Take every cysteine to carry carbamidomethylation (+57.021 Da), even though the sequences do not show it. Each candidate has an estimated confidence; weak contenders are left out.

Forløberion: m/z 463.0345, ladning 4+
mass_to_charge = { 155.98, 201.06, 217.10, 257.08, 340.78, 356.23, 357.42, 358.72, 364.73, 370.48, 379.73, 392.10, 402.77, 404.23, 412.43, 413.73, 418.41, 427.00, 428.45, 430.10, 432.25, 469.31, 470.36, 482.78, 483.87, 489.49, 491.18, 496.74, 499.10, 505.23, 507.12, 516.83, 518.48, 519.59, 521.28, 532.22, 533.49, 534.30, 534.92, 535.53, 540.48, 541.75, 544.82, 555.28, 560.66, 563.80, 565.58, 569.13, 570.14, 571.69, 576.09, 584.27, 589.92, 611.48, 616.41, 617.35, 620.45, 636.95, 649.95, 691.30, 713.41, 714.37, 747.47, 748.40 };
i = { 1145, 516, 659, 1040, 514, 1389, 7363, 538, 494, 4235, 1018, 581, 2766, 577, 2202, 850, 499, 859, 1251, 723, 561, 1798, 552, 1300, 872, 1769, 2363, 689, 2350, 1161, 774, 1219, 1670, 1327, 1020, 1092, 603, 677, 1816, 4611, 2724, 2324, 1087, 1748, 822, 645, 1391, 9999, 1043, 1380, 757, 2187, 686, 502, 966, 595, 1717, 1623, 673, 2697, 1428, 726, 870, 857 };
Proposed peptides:
* VKRVQLGAKGVPFLVTH [99%]
PTMs: none
Chemical formula: C86H145N25O20
Calculated mass: 1848.1098 Da
Mass error: -0.5 ppm
Intensity explained: 29%
Bond coverage: 10 of 16
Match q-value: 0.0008
Observed mass: 1848.109 Da
Specificity: one end was not made by the enzyme
Marked peaks:
569.13  b11++
691.30  b13++
584.27  y16+++
534.92  y10++
469.31  y4
713.41  y6
356.23  y3
155.98  y1
257.08  y2
616.41  y5
747.47  b14++
427.00  b8++
714.37  y6 iso1
470.36  y4 iso1
611.48  b5

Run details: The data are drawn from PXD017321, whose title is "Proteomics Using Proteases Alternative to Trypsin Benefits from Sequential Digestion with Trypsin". The sample was sourced from Schizosaccharomyces pombe OY26. Recorded for this sample: strain: oy26; material: whole cell lysate; extract: in-gel digest with AspN. The enzyme used for digestion was Asp-N. Data were collected with CID fragmentation on LTQ Orbitrap Elite. Fragment m/z values are accurate only to about 0.5.